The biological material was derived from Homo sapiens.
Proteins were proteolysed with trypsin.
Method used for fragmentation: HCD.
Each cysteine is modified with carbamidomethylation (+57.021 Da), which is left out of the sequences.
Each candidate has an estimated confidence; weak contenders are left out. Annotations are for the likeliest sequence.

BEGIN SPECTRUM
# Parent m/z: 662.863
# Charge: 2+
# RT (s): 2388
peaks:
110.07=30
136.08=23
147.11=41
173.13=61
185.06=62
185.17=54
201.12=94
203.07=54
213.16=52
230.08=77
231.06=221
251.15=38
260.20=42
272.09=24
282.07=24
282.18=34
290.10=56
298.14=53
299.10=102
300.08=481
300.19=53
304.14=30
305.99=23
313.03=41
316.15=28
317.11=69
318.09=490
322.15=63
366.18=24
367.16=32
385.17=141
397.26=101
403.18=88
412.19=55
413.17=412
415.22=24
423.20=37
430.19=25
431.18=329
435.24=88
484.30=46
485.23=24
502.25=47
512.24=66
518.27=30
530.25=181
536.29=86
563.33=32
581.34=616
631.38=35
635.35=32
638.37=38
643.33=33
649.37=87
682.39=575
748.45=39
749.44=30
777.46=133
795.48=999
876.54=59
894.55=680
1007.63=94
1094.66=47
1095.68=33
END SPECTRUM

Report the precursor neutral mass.
Multiplying (m/z − 1.00728) by 2 gives a neutral mass of 1323.711 Da.

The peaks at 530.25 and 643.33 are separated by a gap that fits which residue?
Gap 113.08: leucine or isoleucine (L/I), residue mass 113.08.

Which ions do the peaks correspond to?
147.11 = y1+ +K, 260.20 = y2+ +I, 397.26 = y3+ +H, 581.34 = y5+ +PS, 682.39 = y6+ +T, 795.48 = y7+ +L, 894.55 = y8+ +V, 1007.63 = y9+ +L, 1094.66 = y10+ +S, 231.06 = b2+ +DN[Deamidated], 318.09 = b3+ +S, 431.18 = b4+ +L, 530.25 = b5+ +V, 643.33 = b6+ +L, 563.33 = y5-H2O+, 777.46 = y7-H2O+, 876.54 = y8-H2O+, 300.08 = b3-H2O+, 413.17 = b4-H2O+, 512.24 = b5-H2O+, 203.07 = a2+, 290.10 = a3+, 403.18 = a4+, 502.25 = a5+, 173.13 = int(SL-CO), 185.17 = int(LV-CO), 201.12 = int(SL), 213.16 = int(LV), 251.15 = int(HI), 282.18 = int(SLV-H2O), 298.14 = int(N[Deamidated]SL-H2O), 300.19 = int(SLV), 304.14 = int(PSH-H2O), 316.15 = int(N[Deamidated]SL), 322.15 = int(PSH), 415.22 = int(N[Deamidated]SLV), 423.20 = int(TPSH), 435.24 = int(PSHI), 110.07 = imm(H)

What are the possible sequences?
DN[Deamidated]SLVLTPSHIK (very strong)

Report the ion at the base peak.
Identity of m/z 795.48: y7+ - the last 7 residues (LTPSHIK), charge 1+.

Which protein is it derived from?
Cyclin-dependent kinase 7 (CDK7, P50613), residues 104 to 115.